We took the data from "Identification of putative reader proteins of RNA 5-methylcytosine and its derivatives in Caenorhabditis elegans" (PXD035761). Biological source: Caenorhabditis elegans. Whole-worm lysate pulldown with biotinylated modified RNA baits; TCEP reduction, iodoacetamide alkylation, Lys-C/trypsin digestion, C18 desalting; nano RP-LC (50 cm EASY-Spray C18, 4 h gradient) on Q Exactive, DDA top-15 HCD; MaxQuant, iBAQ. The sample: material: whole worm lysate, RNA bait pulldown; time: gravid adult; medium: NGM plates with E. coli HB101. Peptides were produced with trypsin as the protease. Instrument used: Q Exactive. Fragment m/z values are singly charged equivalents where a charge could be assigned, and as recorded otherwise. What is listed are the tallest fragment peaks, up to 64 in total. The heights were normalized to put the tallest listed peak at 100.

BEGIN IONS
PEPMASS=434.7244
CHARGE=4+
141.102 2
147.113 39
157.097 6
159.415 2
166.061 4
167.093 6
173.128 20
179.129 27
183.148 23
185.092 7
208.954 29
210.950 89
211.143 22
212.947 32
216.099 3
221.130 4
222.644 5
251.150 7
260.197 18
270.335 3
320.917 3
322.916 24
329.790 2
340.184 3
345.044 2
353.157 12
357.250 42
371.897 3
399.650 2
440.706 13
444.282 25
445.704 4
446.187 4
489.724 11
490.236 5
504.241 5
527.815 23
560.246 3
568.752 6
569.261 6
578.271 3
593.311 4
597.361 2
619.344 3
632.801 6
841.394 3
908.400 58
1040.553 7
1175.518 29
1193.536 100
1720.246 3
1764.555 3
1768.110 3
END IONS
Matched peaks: 147.113 -> y1, 260.197 -> y2, 357.250 -> y3, 179.129 -> y3++, 444.282 -> y4, 222.644 -> y4++, 216.099 -> b2, 353.157 -> b3, 908.400 -> b7, 504.241 -> b8++, 1193.536 -> b10, 445.704 -> b7-H2O++, 446.187 -> b7-NH3++, 560.246 -> b9-NH3++, 1175.518 -> b10-H2O, 157.097 -> int. GV, 183.148 -> int. PL-CO, 185.092 -> int. SP, 211.143 -> int. PL
ID: TNHYTPH[+57.0215]VEGVSPLK
Conf.: 65%
Next best: something unlisted (35%)